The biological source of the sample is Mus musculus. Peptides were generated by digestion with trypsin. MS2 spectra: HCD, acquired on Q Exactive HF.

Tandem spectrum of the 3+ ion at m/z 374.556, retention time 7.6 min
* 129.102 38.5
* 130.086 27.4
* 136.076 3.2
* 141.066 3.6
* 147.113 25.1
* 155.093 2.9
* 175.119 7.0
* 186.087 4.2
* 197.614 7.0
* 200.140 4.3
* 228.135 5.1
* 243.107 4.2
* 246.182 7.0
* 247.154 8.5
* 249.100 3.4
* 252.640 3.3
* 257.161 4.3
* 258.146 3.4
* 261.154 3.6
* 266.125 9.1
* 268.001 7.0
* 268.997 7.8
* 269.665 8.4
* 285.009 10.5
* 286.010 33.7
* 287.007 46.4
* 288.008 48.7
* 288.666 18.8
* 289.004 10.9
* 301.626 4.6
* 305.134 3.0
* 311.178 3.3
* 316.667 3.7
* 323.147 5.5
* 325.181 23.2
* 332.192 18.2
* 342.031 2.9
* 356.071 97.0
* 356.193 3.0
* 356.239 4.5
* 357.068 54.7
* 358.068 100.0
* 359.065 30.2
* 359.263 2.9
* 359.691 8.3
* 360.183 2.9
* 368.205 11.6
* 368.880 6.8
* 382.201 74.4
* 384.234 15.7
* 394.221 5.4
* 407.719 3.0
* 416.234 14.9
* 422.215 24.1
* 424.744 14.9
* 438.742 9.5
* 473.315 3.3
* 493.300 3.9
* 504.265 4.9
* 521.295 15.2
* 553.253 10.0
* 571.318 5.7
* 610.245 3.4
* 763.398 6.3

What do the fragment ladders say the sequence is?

Precursor m/z = 374.556, charge = 3+, neutral mass = 1120.646 Da.

Take water plus a proton (19.018) as the start and read the y series from the C-terminus:
y1 147.113: +128.095 = K
y2 246.182: +99.069 = V
y3 359.263: +113.081 = L/I
y4 473.315: +114.052 = N
From the final y ion to the full peptide (MH+): 648.34 = a gap of unknown composition

Series: b; read from: N-terminus; start: a proton (1.007):
b ion 384.234: +383.227 = a gap of unknown composition
b ion 521.295: +137.061 = H
b ion 763.398: +242.103 = perhaps N + Q (order unknown)
MH+ - H2O - last b ion: 340.24 = a gap of unknown composition

Across the two ladders, b 521.295 to the complement of y 473.315: 128.05 = Q

So far the sequence reads <383.227>HQNLVK, with masses in place of the unread parts. Leu and Ile weigh the same, so both are written L.

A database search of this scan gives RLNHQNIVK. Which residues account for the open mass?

- RLN: calculated 383.228, observed 383.227
Its calculated mass is 1120.647 Da, and the precursor gives 1120.646.

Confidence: very strong, 99%
Peak assignments: 382.201 -> b6++ | 129.102 -> y1-H2O | 130.086 -> y1-NH3 | 147.113 -> y1 | 325.181 -> b5++ | 384.234 -> b3 | 521.295 -> b4 | 438.742 -> b7++ | 246.182 -> y2 | 368.880 -> parent-NH3+++ | 763.398 -> b6 | 504.265 -> b4-NH3 | 356.239 -> a3 | 493.300 -> a4 | 316.667 -> b5-NH3++ | 261.154 -> b4++ | 252.640 -> b4-NH3++ | 473.315 -> y4 | 356.193 -> int QNI | 359.263 -> y3